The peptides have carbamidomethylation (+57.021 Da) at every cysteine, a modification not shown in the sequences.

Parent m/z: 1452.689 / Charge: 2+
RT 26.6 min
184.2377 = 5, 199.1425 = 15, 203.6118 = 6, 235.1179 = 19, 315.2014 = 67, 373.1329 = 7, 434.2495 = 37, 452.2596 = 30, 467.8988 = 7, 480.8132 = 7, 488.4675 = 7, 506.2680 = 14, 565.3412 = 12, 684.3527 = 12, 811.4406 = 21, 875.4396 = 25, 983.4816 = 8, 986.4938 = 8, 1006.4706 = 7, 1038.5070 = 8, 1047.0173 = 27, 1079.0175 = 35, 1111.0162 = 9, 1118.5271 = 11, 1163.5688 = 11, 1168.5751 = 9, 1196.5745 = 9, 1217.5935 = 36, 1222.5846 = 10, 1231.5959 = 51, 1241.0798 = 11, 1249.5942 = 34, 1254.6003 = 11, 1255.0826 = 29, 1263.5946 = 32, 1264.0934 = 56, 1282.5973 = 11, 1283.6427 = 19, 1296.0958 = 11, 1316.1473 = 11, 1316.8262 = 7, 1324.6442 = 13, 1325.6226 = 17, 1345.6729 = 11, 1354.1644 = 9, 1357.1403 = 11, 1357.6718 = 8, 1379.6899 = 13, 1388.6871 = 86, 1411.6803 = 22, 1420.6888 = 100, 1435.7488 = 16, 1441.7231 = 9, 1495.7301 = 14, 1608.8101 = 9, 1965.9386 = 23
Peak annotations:
315.2014 → y3 +PAK
452.2596 → y4 +H
565.3412 → y5 +L
875.4396 → y7 +M(ox)Y
1118.5271 → y10 +AGD
1111.0162 → y19++
199.1425 → b2 +VV
684.3527 → b6
1283.6427 → b11
434.2495 → y4-H2O
811.4406 → y7-CH4SO
1168.5751 → y11-CH4SO
1079.0175 → y19-CH4SO++
1495.7301 → b13-CH4SO
1608.8101 → b14-CH4SO
1965.9386 → b18-CH4SO
1006.4706 → b18-H2O++
1420.6888 → p-CH4SO++
Peptide matches:
- VVIQEDGERKEM(ox)ELNAGDM(ox)YLHPAK, probability 90%
Modified residues: oxidation on M12 and oxidation on M19; Elemental formula: C123H198N34O43S2; Calculated monoisotopic mass: 2903.3793 Da; Intensity explained: 40%; Cleavages seen: 8 of 24; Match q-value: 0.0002; Protein: 3-hydroxyanthranilate 3,4-dioxygenase (nbaC, A5FKM0); Location: 68-92; Species: Flavobacterium johnsoniae; Order not shown by the fragments: I3-D6, G7-E11, M12-N15, A16-D18, M19-Y20, P23-K25

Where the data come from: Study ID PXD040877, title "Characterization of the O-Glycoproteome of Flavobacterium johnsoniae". The sample was taken from Flavobacterium johnsoniae UW101. Protease: trypsin. Mass spectrometer: Orbitrap Fusion Lumos.